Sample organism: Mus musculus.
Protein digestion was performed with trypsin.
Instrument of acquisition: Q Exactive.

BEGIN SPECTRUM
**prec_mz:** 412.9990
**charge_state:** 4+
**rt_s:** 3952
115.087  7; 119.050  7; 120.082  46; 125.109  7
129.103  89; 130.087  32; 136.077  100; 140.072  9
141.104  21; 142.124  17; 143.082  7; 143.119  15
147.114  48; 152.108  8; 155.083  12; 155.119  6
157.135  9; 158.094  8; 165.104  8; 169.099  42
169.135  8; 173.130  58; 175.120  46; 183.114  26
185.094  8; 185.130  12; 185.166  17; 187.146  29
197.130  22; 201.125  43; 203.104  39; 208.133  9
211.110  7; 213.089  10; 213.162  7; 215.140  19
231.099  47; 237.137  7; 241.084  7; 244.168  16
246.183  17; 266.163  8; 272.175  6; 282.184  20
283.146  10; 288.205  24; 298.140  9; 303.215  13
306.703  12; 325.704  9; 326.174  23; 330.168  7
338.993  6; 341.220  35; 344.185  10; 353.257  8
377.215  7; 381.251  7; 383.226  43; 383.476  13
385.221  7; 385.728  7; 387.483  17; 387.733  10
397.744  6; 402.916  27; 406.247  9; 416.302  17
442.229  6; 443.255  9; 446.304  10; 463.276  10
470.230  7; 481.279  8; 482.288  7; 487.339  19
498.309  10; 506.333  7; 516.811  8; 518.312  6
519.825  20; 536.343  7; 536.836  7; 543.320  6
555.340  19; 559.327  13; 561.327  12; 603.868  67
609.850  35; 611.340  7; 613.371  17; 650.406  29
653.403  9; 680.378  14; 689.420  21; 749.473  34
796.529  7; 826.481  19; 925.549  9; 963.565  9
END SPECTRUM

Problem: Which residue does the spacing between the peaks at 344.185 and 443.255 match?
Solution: The step is 99.070; valine (V) has residue mass 99.068 and matches it.

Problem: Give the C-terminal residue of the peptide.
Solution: Lysine, symbol K.

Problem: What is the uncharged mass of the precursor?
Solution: From (m/z − 1.00728) × 4 we get 1647.967 Da.

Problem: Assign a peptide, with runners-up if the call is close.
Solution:
1. LTEVPALVHKDTVVK | 99%

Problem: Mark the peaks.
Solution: y1 = 147.114; y2 = 246.183; y3²⁺ = 173.130; y4 = 446.304; y5 = 561.327; y6 = 689.420; y7 = 826.481; y8 = 925.549; y8²⁺ = 463.276; y9²⁺ = 519.825; y10²⁺ = 555.340; y11²⁺ = 603.868; y11³⁺ = 402.916; y12²⁺ = 653.403; b2 = 215.140; b3 = 344.185; b4 = 443.255; b6 = 611.340; y1-H2O = 129.103; y1-NH3 = 130.087; y5-H2O = 543.320; b2-H2O = 197.130; b3-H2O = 326.174; a2 = 187.146; int PAL = 282.184; int TEV = 330.168; int VPAL = 381.251; int PALVH = 518.312

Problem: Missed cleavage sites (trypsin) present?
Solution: 1 left uncut: after K10.

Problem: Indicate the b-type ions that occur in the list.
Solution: b2, b3, b4 and b6.

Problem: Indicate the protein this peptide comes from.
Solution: Pregnancy zone protein (Pzp, Q61838), residues 899 to 913.